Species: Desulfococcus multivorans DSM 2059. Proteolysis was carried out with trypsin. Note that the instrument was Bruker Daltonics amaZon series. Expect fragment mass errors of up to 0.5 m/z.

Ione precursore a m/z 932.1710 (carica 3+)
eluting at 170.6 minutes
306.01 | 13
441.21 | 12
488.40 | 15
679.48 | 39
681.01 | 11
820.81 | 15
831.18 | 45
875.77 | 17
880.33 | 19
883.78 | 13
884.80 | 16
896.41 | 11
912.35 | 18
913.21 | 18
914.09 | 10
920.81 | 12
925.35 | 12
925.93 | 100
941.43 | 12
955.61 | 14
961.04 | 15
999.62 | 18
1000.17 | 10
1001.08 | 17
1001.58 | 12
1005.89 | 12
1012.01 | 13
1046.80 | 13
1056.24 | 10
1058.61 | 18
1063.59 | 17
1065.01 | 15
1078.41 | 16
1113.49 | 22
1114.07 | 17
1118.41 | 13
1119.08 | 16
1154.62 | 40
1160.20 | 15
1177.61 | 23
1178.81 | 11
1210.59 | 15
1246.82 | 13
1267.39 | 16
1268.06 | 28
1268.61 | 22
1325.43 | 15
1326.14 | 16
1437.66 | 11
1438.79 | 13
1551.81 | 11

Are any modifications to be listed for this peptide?
No, none.

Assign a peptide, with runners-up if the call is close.
VGFHEVQDNQPADISEKDLLALIDK
Confidence: very strong, 99%

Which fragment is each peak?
{"831.18": "y22+++", "1154.62": "b10", "679.48": "y12++", "1177.61": "y21++", "1113.49": "y20++", "880.33": "y23+++", "912.35": "b8", "999.62": "y18++", "1063.59": "y19++", "1267.39": "b23++", "488.40": "y4", "1210.59": "b22++", "441.21": "b4", "1005.89": "b18++", "1437.66": "b13"}

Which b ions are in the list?
b4, b8, b10, b13, b18, b22 and b23.

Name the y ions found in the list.
y4, y12, y18, y19, y20, y21, y22 and y23.

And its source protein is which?
Bifunctional protein FolD (folD, S7U6M3), residues 61 to 85.

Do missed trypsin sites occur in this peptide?
1 found, after K17.